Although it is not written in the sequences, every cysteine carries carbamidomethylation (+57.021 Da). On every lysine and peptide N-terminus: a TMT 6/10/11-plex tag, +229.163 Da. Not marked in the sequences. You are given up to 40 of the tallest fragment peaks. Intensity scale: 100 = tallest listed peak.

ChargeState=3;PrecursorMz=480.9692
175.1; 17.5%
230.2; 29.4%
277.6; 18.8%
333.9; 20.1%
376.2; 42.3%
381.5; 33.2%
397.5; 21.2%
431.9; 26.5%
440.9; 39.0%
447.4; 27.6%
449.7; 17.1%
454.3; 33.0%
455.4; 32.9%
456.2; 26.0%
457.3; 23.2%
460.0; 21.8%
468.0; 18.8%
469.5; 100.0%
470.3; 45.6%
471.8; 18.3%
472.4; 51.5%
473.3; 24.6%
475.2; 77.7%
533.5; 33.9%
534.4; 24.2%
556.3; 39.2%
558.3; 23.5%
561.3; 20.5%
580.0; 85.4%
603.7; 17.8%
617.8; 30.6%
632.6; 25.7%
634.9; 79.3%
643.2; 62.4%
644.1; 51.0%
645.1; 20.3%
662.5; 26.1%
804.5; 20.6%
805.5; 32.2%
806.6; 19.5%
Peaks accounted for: b4^2+ (333.9), y1 (376.2), b5-H2O^2+ (381.5), y6^2+ or b6-H2O^2+ (431.9), b6^2+ (440.9), y2 (447.4), precursor-H2O^3+ (475.2), b8^2+ (533.5), y3 (561.3), y4 (662.5)
Call: LHVSITNAK (prob. 0.99)
Formula: C59[13C]8H115N15[15N]2O17 | Calculated monoisotopic mass: 1439.8866 Da | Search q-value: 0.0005 | From protein: Patatin-like phospholipase domain-containing protein 4 (PNPLA4, P41247) | Protein's organism: Homo sapiens | Precursor neutral mass: 1439.886 Da | Order not fixed by the main ion series: L1-S4

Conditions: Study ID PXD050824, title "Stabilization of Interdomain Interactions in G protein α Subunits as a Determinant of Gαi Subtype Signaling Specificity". Organism of origin: Homo sapiens. Cleavage enzyme: trypsin. The measurements used Orbitrap Fusion as the mass spectrometer and CID for fragmentation. MS2 resolution: low (0.5 m/z tolerance).